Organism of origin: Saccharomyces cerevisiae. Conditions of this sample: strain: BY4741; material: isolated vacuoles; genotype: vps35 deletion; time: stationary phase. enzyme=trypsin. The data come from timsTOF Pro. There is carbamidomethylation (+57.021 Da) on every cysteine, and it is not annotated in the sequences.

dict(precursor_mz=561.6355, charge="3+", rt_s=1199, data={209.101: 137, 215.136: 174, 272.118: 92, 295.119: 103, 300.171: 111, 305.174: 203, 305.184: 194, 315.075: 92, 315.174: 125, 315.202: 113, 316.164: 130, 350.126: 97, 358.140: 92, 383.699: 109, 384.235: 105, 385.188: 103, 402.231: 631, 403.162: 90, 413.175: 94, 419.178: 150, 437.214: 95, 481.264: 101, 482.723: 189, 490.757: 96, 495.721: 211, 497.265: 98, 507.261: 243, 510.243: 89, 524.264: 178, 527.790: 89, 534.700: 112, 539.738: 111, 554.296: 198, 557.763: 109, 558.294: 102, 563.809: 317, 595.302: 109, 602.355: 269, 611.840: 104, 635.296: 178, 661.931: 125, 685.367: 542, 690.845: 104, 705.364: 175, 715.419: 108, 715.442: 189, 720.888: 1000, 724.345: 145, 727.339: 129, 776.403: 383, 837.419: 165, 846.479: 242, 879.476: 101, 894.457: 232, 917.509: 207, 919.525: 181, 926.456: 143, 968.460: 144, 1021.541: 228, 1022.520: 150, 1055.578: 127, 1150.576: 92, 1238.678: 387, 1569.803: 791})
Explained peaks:
mz,ion
305.184,y3
402.231,y4
602.355,y6
715.442,y7
846.479,y8
917.509,y9
527.790,y10²⁺
1238.678,y12
685.367,y13²⁺
720.888,y14²⁺
1569.803,y15
558.294,b5
383.699,b7²⁺
837.419,b8
968.460,b9
554.296,y11-H2O²⁺
776.403,y15-H2O²⁺
1150.576,b11-H2O
215.136,a2
209.101,internal AH
Possible identities:
1) LEAMLAHAMLSIPASK 99%
Modified residues: none
Theoretical neutral mass: 1681.8895 Da
Precursor error: -2.9 ppm
Matched intensity: 50%
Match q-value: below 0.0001
From protein: Chorismate synthase ARO2 (ARO2, P28777)
Location: 238-253
Stretches of unproven order: S11-I12, A14-K16